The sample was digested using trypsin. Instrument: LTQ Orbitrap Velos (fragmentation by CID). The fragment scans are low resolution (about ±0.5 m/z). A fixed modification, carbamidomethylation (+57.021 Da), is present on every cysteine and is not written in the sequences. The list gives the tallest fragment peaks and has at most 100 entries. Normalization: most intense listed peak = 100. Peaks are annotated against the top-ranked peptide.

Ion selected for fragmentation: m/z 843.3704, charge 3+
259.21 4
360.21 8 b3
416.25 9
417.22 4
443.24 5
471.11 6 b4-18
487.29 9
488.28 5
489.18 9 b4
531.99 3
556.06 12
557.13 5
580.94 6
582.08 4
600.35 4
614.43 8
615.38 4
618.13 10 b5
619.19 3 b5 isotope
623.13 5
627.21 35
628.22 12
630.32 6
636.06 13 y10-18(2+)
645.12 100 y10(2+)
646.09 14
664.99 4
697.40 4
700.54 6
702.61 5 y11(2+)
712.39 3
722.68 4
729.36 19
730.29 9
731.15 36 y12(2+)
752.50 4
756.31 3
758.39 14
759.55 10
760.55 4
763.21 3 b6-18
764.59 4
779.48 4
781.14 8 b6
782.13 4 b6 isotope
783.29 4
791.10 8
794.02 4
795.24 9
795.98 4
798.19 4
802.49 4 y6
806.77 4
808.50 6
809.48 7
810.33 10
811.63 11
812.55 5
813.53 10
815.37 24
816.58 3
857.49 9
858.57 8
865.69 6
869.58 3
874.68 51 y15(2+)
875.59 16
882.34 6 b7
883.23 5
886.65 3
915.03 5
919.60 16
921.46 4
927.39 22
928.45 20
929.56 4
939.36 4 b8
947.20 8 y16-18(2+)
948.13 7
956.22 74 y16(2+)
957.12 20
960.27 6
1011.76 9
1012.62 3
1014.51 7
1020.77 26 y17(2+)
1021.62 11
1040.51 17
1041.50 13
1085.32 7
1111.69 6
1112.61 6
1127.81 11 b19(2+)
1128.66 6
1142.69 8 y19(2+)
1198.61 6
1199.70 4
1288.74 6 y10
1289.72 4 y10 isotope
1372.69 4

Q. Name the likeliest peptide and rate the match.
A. (+42.01)-SDDEEYTGEGDPEFIKRQDQK
P(correct): 0.99
Runners-up: n/a

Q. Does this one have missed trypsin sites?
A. 2, namely after K16 and R17.

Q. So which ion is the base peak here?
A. m/z 645.12 is assigned as y10(2+), that is, the last 10 residues (PEFIKRQDQK), charge 2+.

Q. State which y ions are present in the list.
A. y6, y10, y11, y12, y15, y16, y17 and y19.